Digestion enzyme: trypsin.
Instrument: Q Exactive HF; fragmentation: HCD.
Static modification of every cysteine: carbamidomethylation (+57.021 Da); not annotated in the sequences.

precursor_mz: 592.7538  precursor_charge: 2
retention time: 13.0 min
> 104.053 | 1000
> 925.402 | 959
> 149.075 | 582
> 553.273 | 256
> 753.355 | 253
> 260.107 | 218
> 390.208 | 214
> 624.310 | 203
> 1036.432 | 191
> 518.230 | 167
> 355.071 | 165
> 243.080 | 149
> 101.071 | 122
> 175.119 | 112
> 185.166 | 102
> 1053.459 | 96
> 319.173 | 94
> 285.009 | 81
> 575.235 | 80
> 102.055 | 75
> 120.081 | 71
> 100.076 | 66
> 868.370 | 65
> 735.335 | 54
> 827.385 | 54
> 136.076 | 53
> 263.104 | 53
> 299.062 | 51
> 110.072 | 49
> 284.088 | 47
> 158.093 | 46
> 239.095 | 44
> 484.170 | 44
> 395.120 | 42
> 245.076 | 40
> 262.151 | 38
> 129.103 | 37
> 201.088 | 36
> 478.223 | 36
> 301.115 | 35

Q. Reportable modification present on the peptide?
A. None to report.

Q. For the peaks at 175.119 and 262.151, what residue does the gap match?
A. The separation is 87.032, consistent with serine (S) at residue mass 87.032.

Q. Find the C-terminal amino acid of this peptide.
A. R = arginine.

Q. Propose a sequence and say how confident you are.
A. MQGDEAYAGSR
Match confidence: near certain

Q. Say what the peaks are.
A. 101.071: Q immonium; 102.055: E immonium; 104.053: M immonium; 136.076: Y immonium; 158.093: y(1)-NH3; 175.119: y(1); 201.088: internal EA; 243.080: b(2)-NH3; 245.076: internal DE; 260.107: b(2); 262.151: y(2); 301.115: internal QGD; 319.173: y(3); 390.208: y(4); 518.230: y(10)-H2O^2+; 553.273: y(5); 624.310: y(6); 753.355: y(7); 925.402: y(9); 1036.432: y(10)-NH3; 1053.459: y(10)